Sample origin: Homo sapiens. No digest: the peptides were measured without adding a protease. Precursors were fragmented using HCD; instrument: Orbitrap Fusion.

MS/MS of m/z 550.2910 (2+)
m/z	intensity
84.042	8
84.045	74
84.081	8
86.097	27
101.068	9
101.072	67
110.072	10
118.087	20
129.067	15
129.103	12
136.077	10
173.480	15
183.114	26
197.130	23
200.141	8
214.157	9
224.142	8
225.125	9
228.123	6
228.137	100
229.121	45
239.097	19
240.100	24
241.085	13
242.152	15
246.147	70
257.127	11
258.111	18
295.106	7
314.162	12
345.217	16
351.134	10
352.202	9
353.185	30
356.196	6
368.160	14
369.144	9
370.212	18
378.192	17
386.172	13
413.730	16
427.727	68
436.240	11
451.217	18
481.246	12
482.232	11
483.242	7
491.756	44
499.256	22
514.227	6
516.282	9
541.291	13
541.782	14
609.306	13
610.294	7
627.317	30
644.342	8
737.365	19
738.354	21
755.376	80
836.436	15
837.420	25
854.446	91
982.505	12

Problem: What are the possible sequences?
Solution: QLQEQQVQV
Estimated probability: 99%
Other possibilities: -

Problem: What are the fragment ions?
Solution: 84.05 is immonium E-H2O, 86.10 is immonium L/I, 101.07 is a1, 118.09 is y1, 214.16 is a2, 224.14 is b2-H2O, 225.13 is b2-NH3, 228.14 is y2-H2O, 229.12 is y2-NH3, 240.10 is internal-QE-H2O, 242.15 is b2, 246.15 is y2, 257.13 is internal-QQ, 258.11 is internal-QE, 345.22 is y3, 352.20 is b3-H2O, 353.19 is b3-NH3, 356.20 is internal-QQV, 368.16 is internal-QEQ-H2O, 370.21 is b3, 386.17 is internal-QEQ, 481.25 is b4-H2O, 482.23 is b4-NH3, 499.26 is b4, 541.29 is p-H2O++, 541.78 is p-NH3++, 609.31 is b5-H2O, 610.29 is b5-NH3, 627.32 is b5, 737.37 is b6-H2O, 738.35 is b6-NH3, 755.38 is b6, 836.44 is b7-H2O, 837.42 is b7-NH3, 854.45 is b7, 982.51 is b8

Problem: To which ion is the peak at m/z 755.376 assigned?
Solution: You are looking at b6 at m/z 755.376, which corresponds to the first 6 residues (QLQEQQ), charge 1+.

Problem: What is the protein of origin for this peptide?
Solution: Desmin (DES, P17661), residues 253 to 261.

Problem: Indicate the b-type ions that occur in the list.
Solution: b2, b3, b4, b5, b6, b7 and b8.